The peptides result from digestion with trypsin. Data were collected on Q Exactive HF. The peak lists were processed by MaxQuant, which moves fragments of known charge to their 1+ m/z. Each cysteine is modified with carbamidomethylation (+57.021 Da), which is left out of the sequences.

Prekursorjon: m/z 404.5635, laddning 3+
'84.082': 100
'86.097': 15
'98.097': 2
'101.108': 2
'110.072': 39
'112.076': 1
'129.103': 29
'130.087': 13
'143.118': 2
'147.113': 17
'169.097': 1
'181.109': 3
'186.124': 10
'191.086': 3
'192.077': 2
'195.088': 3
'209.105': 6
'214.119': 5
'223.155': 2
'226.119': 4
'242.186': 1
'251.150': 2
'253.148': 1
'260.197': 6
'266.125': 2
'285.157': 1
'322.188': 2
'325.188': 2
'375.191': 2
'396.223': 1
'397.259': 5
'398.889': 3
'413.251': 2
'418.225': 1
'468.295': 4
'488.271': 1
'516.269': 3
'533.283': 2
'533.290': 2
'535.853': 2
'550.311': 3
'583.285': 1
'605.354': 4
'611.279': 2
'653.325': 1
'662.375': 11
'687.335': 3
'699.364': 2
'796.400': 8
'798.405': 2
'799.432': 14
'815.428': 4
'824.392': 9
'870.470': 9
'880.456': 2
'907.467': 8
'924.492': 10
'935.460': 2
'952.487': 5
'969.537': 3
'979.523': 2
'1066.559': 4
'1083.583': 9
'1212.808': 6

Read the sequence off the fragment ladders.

The precursor ion at m/z 404.5635 carries charge 3+, so its neutral mass is 1210.669 Da.

Take water plus a proton (19.018) as the start and read the y series from the C-terminus:
y1 147.113: +128.095 = K
y2 260.197: +113.084 = L/I
y3 397.259: +137.062 = H
y4 468.295: +71.036 = A
y5 605.354: +137.059 = H
y6 662.375: +57.021 = G
y7 799.432: +137.057 = H
y8 870.470: +71.038 = A
y9 969.537: +99.067 = V
y10 1083.583: +114.046 = N
From the end of the y ladder to the whole peptide (MH+): 128.09 = K

b series from the N-terminal end, starting value H+ (1.007):
b 413.251: +412.244 = residues left unassigned
b 550.311: +137.060 = H
b 815.428: +265.117 = a gap consistent with H + Q
b 952.487: +137.059 = H
Gap between the last b ion and the whole peptide (MH+, less water): 241.18 = a gap consistent with K + L/I

Matched peptide: KNVAHGHAHIK. Calculated mass: 1210.668 Da. The steps do not tell L from I, so the letters chosen there are not shown by the ladders.

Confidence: 99%
Fragment assignments:
84.082,immonium K-NH3
86.097,immonium L/I
101.108,a(1)
110.072,immonium H
129.103,y(1)-H2O
130.087,y(1)-NH3
147.113,y(1)
181.109,internal-AH-CO
186.124,internal-NV-CO
195.088,internal-HG
209.105,internal-AH
214.119,internal-NV
223.155,internal-HI-CO
226.119,b(2)-NH3
242.186,y(2)-H2O
251.150,internal-HI
260.197,y(2)
266.125,internal-AHG
285.157,internal-NVA
322.188,internal-AHI
325.188,b(3)-NH3
396.223,b(4)-NH3
397.259,y(3)
398.889,precursor-NH3^3+
413.251,b(4)
468.295,y(4)
533.283,b(5)-NH3
533.290,b(10)^2+
550.311,b(5)
605.354,y(5)
662.375,y(6)
798.405,b(8)-NH3
799.432,y(7)
815.428,b(8)
870.470,y(8)
924.492,a(9)
935.460,b(9)-NH3
952.487,b(9)
969.537,y(9)
1066.559,y(10)-NH3
1083.583,y(10)